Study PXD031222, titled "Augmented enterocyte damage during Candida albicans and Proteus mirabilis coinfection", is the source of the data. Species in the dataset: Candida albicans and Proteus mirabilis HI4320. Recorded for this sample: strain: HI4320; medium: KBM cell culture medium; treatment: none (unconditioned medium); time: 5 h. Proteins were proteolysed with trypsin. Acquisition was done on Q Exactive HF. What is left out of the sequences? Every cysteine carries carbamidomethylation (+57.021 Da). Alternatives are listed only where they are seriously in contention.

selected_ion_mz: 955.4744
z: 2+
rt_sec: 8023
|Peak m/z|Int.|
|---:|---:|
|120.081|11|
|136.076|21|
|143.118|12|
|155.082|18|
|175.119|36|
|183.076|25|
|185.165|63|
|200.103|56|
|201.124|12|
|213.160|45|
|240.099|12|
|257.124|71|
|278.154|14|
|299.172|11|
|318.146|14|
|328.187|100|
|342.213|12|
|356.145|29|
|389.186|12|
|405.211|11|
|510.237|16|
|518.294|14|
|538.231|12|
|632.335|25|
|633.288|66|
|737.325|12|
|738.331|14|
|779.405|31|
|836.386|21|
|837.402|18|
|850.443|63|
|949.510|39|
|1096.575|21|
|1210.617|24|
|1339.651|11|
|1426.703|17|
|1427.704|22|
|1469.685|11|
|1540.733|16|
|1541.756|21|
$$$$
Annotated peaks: 175.12 y_1 +R, 405.21 y_3 +TE, 518.29 y_4 +L, 632.34 y_5 +N, 779.41 y_6 +F, 850.44 y_7 +A, 949.51 y_8 +V, 1096.58 y_9 +F, 1210.62 y_10 +N, 1339.65 y_11 +E, 1426.70 y_12 +S, 1540.73 y_13 +N, 200.10 b_2 +AQ, 257.12 b_3 +G, 183.08 b_2-NH3, 240.10 b_3-NH3, 299.17 internal QGL, 120.08 immonium F, 1427.70 y_12 M+1
Shortlist:
1. AQGLNSENFVAFNLTER, 99%
Mods: none | Share of listed intensity explained: 49% | Bond coverage: 14 of 16 | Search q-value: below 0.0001 | Measured neutral mass: 1908.934 Da